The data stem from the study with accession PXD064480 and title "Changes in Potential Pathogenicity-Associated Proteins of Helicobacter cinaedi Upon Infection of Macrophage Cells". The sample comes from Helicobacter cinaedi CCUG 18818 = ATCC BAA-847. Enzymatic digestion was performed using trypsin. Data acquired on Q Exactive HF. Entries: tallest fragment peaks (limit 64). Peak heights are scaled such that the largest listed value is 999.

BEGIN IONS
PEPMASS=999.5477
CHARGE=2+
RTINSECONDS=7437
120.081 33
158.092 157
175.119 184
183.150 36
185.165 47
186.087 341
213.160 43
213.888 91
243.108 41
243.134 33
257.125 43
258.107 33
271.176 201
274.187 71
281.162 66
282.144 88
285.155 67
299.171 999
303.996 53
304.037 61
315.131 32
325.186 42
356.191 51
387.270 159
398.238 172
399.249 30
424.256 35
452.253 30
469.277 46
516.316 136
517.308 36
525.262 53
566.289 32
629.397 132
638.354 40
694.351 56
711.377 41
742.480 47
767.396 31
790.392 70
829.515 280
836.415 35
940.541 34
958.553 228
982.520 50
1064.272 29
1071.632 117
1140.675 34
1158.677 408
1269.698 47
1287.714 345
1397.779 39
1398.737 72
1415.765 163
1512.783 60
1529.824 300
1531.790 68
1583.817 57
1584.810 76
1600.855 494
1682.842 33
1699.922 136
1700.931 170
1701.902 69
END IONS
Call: NALVANQESLESLLELVR, secure, 99%
Modifications: none
Formula: C86H148N24O30
Calculated monoisotopic mass: 1997.0793 Da
Share of listed intensity explained: 85%
Bonds covered: 16 of 17
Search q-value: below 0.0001
Order not shown by the fragments: N1-A2
Peak annotations: 175.119 y1, 274.187 y2, 387.270 y3, 516.316 y4, 629.397 y5, 742.480 y6, 829.515 y7, 958.553 y8, 1071.632 y9, 1158.677 y10, 1287.714 y11, 1415.765 y12, 1529.824 y13, 1600.855 y14, 1699.922 y15, 186.087 b2, 299.171 b3, 398.238 b4, 469.277 b5, 711.377 b7, 940.541 y8-H2O, 1269.698 y11-H2O, 1398.737 y12-NH3, 1512.783 y13-NH3, 1583.817 y14-NH3, 281.162 b3-H2O, 282.144 b3-NH3, 452.253 b5-NH3, 566.289 b6-NH3, 694.351 b7-NH3, 158.092 a2, 271.176 a3, 185.165 int LV-CO, 213.160 int LV, 243.108 int NQ, 243.134 int LE, 258.107 int QE, 285.155 int VAN, 1584.810 y14-NH3 isotope, 1700.931 y15 isotope